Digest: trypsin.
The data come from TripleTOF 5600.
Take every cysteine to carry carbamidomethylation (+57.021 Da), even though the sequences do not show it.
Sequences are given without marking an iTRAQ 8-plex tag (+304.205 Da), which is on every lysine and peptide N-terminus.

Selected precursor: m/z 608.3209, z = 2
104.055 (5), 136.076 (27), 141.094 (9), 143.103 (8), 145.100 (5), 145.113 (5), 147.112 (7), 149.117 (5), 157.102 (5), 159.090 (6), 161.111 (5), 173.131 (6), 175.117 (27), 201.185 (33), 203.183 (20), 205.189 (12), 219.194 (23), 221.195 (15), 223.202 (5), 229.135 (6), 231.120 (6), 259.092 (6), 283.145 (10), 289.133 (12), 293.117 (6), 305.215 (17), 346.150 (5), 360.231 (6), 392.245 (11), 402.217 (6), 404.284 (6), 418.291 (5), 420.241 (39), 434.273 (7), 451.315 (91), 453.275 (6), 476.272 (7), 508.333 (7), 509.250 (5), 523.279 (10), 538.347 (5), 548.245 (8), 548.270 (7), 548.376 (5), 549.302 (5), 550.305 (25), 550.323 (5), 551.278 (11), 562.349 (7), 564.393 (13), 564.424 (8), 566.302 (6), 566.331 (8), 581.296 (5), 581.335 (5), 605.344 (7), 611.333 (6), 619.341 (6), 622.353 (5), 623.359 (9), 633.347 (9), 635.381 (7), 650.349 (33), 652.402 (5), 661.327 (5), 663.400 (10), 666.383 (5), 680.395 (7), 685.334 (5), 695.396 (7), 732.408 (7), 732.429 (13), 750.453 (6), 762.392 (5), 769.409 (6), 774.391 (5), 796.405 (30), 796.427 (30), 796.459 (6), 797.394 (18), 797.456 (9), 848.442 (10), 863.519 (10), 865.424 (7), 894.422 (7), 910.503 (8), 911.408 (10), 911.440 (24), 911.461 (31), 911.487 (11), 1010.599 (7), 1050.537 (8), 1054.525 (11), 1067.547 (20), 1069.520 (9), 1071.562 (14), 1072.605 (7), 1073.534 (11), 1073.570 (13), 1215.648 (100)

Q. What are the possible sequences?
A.
* DMVFLMR 0.90

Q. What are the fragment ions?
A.
175.12,y1
566.30,y4
796.43,y6
420.24,b1
551.28,b2
650.35,b3
910.50,b5
289.13,y2-NH3
402.22,y3-NH3
392.25,a1
523.28,a2
622.35,a3
1215.65,precursor
104.06,imm(M)
305.22,tag ion

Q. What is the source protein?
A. DED domain-containing protein (A0ABI8A105), residues 133 to 139.

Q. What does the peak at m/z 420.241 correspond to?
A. The peak at m/z 420.241 comes from b1, that is, the first residue (D), charge 1+.